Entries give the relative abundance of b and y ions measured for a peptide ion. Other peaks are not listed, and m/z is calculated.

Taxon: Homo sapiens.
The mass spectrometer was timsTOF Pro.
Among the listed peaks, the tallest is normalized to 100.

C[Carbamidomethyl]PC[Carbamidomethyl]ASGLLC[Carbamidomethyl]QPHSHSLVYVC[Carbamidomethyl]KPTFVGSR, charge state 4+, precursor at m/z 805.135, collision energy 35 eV
418.121;58.3 b3
489.158;49.4 b4
565.309;73.6 y5
575.805;100.0 y10^2
576.190;28.6 b5
633.212;67.0 b6
734.810;35.2 b13^2
763.410;73.6 y7
763.413;42.8 y13^2
803.340;9.9 b14^2
891.505;67.0 y8
1051.535;23.1 y9
1228.061;13.2 b21^2
1313.667;27.5 y11

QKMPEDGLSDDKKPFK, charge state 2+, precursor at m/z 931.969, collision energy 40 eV
388.201;89.1 b3
391.234;64.4 y3
519.329;65.8 y4
614.297;37.0 b5
647.424;75.3 y5
729.324;30.1 b6
762.451;64.4 y6
1077.594;100.0 y9
1134.615;27.4 y10
1249.642;30.1 y11
1472.705;63.0 b13
1475.738;47.9 y13
1606.778;64.4 y14

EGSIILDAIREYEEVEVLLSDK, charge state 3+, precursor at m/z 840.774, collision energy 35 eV
387.187;57.8 b4
575.340;58.9 y5
674.408;60.0 y6
799.420;72.2 b8
803.451;42.2 y7
902.519;43.3 y8
1011.026;100.0 y17^2
1067.568;40.0 y18^2
1124.110;62.2 y19^2
1130.091;21.1 b20^2
1160.604;20.0 y10
1167.626;54.4 y20^2
1197.647;45.6 b11

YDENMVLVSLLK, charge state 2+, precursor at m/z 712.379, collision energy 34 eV
260.197;9.1 y2
279.098;100.0 b2
408.140;44.4 b3
460.313;68.7 y4
522.183;32.3 b4
559.381;11.1 y5
653.224;20.2 b5
672.465;39.4 y6
752.292;22.2 b6
771.534;46.5 y7
902.574;50.5 y8
1016.617;41.4 y9
1145.660;43.4 y10
1260.687;20.2 y11

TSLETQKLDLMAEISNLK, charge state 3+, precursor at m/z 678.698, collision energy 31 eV
302.171;36.0 b3
374.240;41.3 y3
431.214;28.0 b4
453.242;82.7 y8^2
461.272;88.0 y4
508.767;88.0 b9^2
509.784;84.0 y9^2
574.356;65.3 y5
630.829;66.7 b11^2
660.320;46.7 b6
666.347;65.3 b12^2
687.887;100.0 y12^2
703.398;26.7 y6
751.916;14.7 y13^2
774.436;42.7 y7
788.415;57.3 b7
802.440;13.3 y14^2
866.961;85.4 y15^2
901.499;12.0 b8
905.476;70.7 y8
923.503;14.7 y16^2
967.019;64.0 y17^2
1016.526;36.0 b9
1018.560;41.3 y9
1129.610;73.3 b10
1133.587;60.0 y10
1246.671;54.7 y11

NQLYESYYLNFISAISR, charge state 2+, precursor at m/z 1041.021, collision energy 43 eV
243.109;70.7 b2
262.151;9.1 y2
356.193;95.0 b3
375.235;90.9 y3
519.256;100.0 b4
533.304;46.5 y5
646.388;28.3 y6
648.299;80.8 b5
735.331;9.1 b6
793.457;37.4 y7
898.394;70.7 b7
907.500;62.6 y8
1020.584;41.4 y9
1061.457;25.2 b8
1174.542;65.7 b9
1183.647;74.8 y10
1346.710;23.2 y11
1433.742;36.4 y12
1435.653;30.3 b11
1548.737;21.2 b12
1562.785;10.1 y13